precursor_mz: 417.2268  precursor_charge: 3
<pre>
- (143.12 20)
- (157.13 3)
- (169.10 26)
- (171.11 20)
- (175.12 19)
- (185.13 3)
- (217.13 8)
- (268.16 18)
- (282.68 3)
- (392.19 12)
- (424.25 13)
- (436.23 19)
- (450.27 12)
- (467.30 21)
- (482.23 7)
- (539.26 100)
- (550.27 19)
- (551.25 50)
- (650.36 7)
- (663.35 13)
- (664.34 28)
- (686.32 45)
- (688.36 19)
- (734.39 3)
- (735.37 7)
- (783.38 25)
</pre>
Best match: AKPAVPFGGSYR [probable]
PTMs: none | Formula: C58H88N16O15 | Mass error: -2.3 ppm | Intensity explained: 63% | Backbone bonds with an ion: 5 of 11 | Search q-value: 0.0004 | Precursor neutral mass: 1248.659 Da
Explained peaks: internal AV-CO (143.12), internal PA (169.10), internal AV (171.11), y(1) (175.12), internal PAV (268.16), b(6)^2+ (282.68), y(7)^2+ (392.19), b(5)-NH3 (450.27), b(5) (467.30), y(4) (482.23), y(5) (539.26), y(6) (686.32), y(7) (783.38)

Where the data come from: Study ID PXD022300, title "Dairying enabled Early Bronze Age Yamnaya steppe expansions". Experimental condition: organism: Homo sapiens; material: dental calculus (ancient). Proteolysis was carried out with trypsin. Which instrument? Q Exactive HF.